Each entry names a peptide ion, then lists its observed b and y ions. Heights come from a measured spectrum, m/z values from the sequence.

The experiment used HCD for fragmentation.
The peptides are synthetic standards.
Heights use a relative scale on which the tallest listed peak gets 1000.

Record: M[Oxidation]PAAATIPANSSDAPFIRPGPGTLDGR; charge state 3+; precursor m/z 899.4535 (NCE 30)
- 175.119(31) <y1>
- 232.140(388) <y2>
- 245.095(173) <b2>
- 316.133(133) <b3>
- 347.167(41) <y3>
- 387.170(133) <b4>
- 458.207(92) <b5>
- 559.254(61) <b6>
- 672.339(41) <b7>
- 691.881(31) <y13++>
- 715.373(10) <y7>
- 727.399(306) <y14++>
- 869.448(41) <y9>
- 871.945(20) <y17++>
- 928.966(20) <y18++>
- 964.485(31) <y19++>
- 1013.011(1000) <y20++>
- 1069.553(112) <y21++>
- 1120.077(184) <y22++>
- 1155.595(173) <y23++>
- 1191.114(163) <y24++>
- 1226.633(71) <y25++>
- 1453.791(10) <y14>

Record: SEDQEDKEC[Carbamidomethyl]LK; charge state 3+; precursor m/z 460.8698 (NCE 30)
- 147.113(230) <y1>
- 217.082(330) <b2>
- 260.197(90) <y2>
- 332.109(30) <b3>
- 339.186(40) <y5++>
- 396.700(90) <y6++>
- 420.228(130) <y3>
- 461.221(150) <y7++>
- 525.250(190) <y8++>
- 549.270(160) <y4>
- 582.764(1000) <y9++>
- 647.285(220) <y10++>
- 677.365(100) <y5>
- 792.392(160) <y6>
- 921.435(220) <y7>

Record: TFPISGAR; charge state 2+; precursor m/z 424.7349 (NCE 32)
- 175.119(50) <y1>
- 249.123(80) <b2>
- 300.677(410) <y6++>
- 303.178(40) <y3>
- 390.210(670) <y4>
- 503.294(280) <y5>
- 600.346(1000) <y6>

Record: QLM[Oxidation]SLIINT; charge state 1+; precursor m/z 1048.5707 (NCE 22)
- 242.150(10) <b2>
- 389.185(70) <b3>
- 460.277(20) <y4>
- 476.217(50) <b4>
- 573.361(10) <y5>
- 589.301(420) <b5>
- 660.393(30) <y6>
- 702.385(1000) <b6>
- 807.428(60) <y7>
- 815.470(640) <b7>
- 929.512(280) <b8>

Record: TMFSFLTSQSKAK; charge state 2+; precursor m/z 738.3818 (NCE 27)
- 147.113(150) <y1>
- 218.150(140) <y2>
- 233.095(890) <b2>
- 346.245(50) <y3>
- 380.164(240) <b3>
- 433.277(150) <y4>
- 467.196(170) <b4>
- 505.287(90) <y9++>
- 548.803(200) <y10++>
- 561.336(90) <y5>
- 614.264(40) <b5>
- 622.338(1000) <y11++>
- 648.367(380) <y6>
- 665.329(40) <b12++>
- 687.858(140) <y12++>
- 727.348(80) <b6>
- 749.415(890) <y7>
- 828.396(50) <b7>
- 862.499(710) <y8>
- 1009.568(390) <y9>
- 1096.600(670) <y10>
- 1243.668(650) <y11>
- 1329.651(90) <b12>

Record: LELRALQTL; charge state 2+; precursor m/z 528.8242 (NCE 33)
- 132.102(350) <y1>
- 233.150(750) <y2>
- 243.134(390) <b2>
- 292.182(20) <b5++>
- 348.724(40) <b6++>
- 356.218(40) <b3>
- 361.208(20) <y3>
- 412.753(70) <b7++>
- 463.277(70) <b8++>
- 512.319(140) <b4>
- 583.356(240) <b5>
- 696.440(670) <b6>
- 701.430(100) <y6>
- 814.515(400) <y7>
- 824.499(1000) <b7>
- 925.547(240) <b8>
- 943.557(160) <y8>

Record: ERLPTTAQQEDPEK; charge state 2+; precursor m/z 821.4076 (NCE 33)
- 147.113(200) <y1>
- 276.155(114) <y2>
- 286.151(57) <b2>
- 373.208(1000) <y3>
- 399.235(86) <b3>
- 488.235(86) <y4>
- 597.336(29) <b5>
- 698.383(57) <b6>
- 756.886(114) <y13++>
- 769.420(86) <b7>
- 897.479(114) <b8>
- 944.432(29) <y8>
- 1154.580(143) <b10>
- 1243.580(86) <y11>
- 1269.607(971) <b11>
- 1495.702(114) <b13>

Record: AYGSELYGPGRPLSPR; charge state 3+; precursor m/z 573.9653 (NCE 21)
- 235.108(140) <b2>
- 292.129(30) <b3>
- 379.161(20) <b4>
- 440.262(30) <y8++>
- 468.772(110) <y9++>
- 508.204(10) <b5>
- 550.304(200) <y10++>
- 569.341(10) <y5>
- 576.278(20) <b11++>
- 606.846(110) <y11++>
- 621.288(20) <b6>
- 671.367(100) <y12++>
- 714.883(100) <y13++>
- 743.394(1000) <y14++>
- 784.351(20) <b7>
- 824.926(30) <y15++>

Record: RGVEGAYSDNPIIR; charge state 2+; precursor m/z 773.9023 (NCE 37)
- 175.119(400) <y1>
- 288.203(60) <y2>
- 313.198(30) <b3>
- 367.185(10) <b7++>
- 442.241(160) <b4>
- 468.215(40) <b9++>
- 498.340(160) <y4>
- 499.262(20) <b5>
- 525.236(70) <b10++>
- 570.299(90) <b6>
- 573.762(50) <b11++>
- 612.383(1000) <y5>
- 727.410(30) <y6>
- 733.363(110) <b7>
- 814.442(60) <y7>
- 820.395(70) <b8>
- 935.422(960) <b9>
- 977.505(50) <y8>
- 1048.542(40) <y9>
- 1049.465(620) <b10>
- 1105.564(220) <y10>
- 1234.606(50) <y11>
- 1259.601(90) <b12>
- 1333.675(30) <y12>
- 1372.686(60) <b13>
- 1390.696(110) <y13>

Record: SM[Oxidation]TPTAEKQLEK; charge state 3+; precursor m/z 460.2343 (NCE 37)
- 147.113(1000) <y1>
- 235.075(790) <b2>
- 259.153(60) <y4++>
- 276.155(400) <y2>
- 323.200(70) <y5++>
- 336.122(180) <b3>
- 387.721(40) <y6++>
- 389.239(430) <y3>
- 423.240(190) <y7++>
- 473.764(390) <y8++>
- 517.298(450) <y4>
- 522.290(960) <y9++>
- 572.814(110) <y10++>
- 645.393(570) <y5>
- 774.436(450) <y6>
- 845.473(730) <y7>
- 946.520(790) <y8>
- 1043.573(200) <y9>

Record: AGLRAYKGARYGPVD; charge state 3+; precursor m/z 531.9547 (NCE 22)
- 134.045(616) <y1>
- 330.166(51) <y3>
- 380.727(205) <b7++>
- 409.238(26) <b8++>
- 417.709(77) <y8++>
- 481.756(26) <y9++>
- 522.807(77) <b10++>
- 604.338(51) <b11++>
- 632.352(154) <b6>
- 632.849(256) <b12++>
- 730.910(1000) <b14++>
- 760.446(51) <b7>
- 834.410(180) <y8>

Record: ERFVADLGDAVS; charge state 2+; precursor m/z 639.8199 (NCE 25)
- 106.050(30) <y1>
- 205.118(290) <y2>
- 276.155(20) <y3>
- 359.680(10) <b6++>
- 416.222(120) <b7++>
- 433.219(10) <b3>
- 444.732(80) <b8++>
- 448.204(20) <y5>
- 502.246(1000) <b9++>
- 532.288(100) <b4>
- 537.764(850) <b10++>
- 561.288(10) <y6>
- 587.299(110) <b11++>
- 603.325(90) <b5>
- 718.352(160) <b6>
- 831.436(120) <b7>
- 888.457(50) <b8>
- 1003.484(310) <b9>
- 1074.521(1000) <b10>
- 1173.590(20) <b11>